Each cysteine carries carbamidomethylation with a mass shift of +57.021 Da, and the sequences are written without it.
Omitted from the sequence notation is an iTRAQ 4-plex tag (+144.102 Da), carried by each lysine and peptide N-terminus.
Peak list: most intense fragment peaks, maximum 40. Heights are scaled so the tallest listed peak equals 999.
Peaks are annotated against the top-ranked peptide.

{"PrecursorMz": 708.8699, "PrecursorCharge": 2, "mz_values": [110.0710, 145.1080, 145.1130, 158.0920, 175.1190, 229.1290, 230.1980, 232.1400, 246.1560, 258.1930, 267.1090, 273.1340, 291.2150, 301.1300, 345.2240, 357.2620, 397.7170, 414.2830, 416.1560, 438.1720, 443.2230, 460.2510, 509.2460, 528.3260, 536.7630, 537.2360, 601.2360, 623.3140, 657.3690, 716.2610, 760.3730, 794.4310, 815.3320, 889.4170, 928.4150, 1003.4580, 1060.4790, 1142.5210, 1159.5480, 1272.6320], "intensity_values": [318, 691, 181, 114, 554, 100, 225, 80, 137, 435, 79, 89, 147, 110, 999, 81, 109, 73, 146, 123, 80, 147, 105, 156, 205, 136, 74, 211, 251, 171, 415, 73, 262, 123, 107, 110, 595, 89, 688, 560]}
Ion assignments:
110.0710 → Imm-H
145.1080 → whole tag
158.0920 → y1-NH3
175.1190 → y1
229.1290 → y2-NH3
230.1980 → a1
246.1560 → y2
258.1930 → b1
267.1090 → int EH
273.1340 → int HY-CO
301.1300 → int HY
345.2240 → y3
357.2620 → b2
397.7170 → b6^2
414.2830 → b3
416.1560 → int HYD
438.1720 → int GNEH
443.2230 → y4-NH3
460.2510 → y4
528.3260 → b4
536.7630 → b8^2
623.3140 → y5
657.3690 → b5
760.3730 → y6
794.4310 → b6
889.4170 → y7
1003.4580 → y8
1060.4790 → y9
1142.5210 → y10-NH3
1159.5480 → y10
Interpretation: IVGNEHYDVAR
Estimated confidence: 0.99
PTMs: only the fixed ones; Elemental formula: C59[13C]3H97N18[15N]O19; Precursor error: -1.9 ppm; Termini: one end was not made by the enzyme

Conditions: The sample comes from Mus musculus. Sample conditions: material: sperm; itraq mix: Cmtm4 knockout and wild type. Digest: trypsin. Data were collected on Q Exactive.